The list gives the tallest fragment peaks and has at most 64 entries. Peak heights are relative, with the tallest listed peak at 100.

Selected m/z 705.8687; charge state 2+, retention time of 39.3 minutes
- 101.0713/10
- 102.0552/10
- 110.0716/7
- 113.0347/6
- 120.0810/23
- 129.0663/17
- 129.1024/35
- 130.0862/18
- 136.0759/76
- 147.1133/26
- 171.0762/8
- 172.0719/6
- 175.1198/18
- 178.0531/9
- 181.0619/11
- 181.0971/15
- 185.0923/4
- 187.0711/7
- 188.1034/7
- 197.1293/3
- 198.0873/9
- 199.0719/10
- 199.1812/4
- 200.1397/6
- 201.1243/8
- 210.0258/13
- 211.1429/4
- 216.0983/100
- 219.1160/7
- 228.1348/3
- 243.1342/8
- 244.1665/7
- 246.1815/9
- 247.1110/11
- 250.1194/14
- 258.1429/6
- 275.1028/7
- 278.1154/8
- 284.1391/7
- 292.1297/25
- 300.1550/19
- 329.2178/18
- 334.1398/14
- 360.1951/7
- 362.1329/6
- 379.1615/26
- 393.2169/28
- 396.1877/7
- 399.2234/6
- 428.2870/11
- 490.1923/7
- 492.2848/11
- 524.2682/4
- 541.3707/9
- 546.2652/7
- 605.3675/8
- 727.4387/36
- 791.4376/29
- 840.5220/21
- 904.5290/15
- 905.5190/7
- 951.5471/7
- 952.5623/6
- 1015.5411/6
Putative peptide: TNYQLGELVM[Oxidation]VK, confident, 99%
Mods: oxidation on M10
Formula: C62H103N15O20S
Error: +0.3 ppm
Matched intensity: 71%
Precursor neutral mass: 1409.723 Da
Order not fixed by the main ion series: T1-N2, Q4-L5, G6-E7
Annotated peaks: 147.11 (y(1)+); 246.18 (y(2)+); 393.22 (y(3)+); 492.28 (y(4)+); 605.37 (y(5)+); 791.44 (y(7)+); 216.10 (b(2)+); 379.16 (b(3)+); 129.10 (y(1)-H2O+); 130.09 (y(1)-NH3+); 329.22 (y(3)-CH4SO+); 428.29 (y(4)-CH4SO+); 541.37 (y(5)-CH4SO+); 727.44 (y(7)-CH4SO+); 840.52 (y(8)-CH4SO+); 1015.54 (y(9)-NH3+); 198.09 (b(2)-H2O+); 199.07 (b(2)-NH3+); 362.13 (b(3)-NH3+); 490.19 (b(4)-NH3+); 188.10 (a(2)+); 187.07 (internal GE); 219.12 (internal VM[Oxidation]-CO); 243.13 (internal EL); 247.11 (internal VM[Oxidation]); 250.12 (internal NY-CO); 278.12 (internal NY); 292.13 (internal YQ); 300.16 (internal LGE); 360.20 (internal LVM[Oxidation]); 399.22 (internal GELV); 101.07 (immonium Q); 102.06 (immonium E); 136.08 (immonium Y)

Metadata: Species: Homo sapiens. Sample conditions: material: ejaculated spermatozoa. The protein sample was treated with trypsin for digestion. Fragmentation | HCD.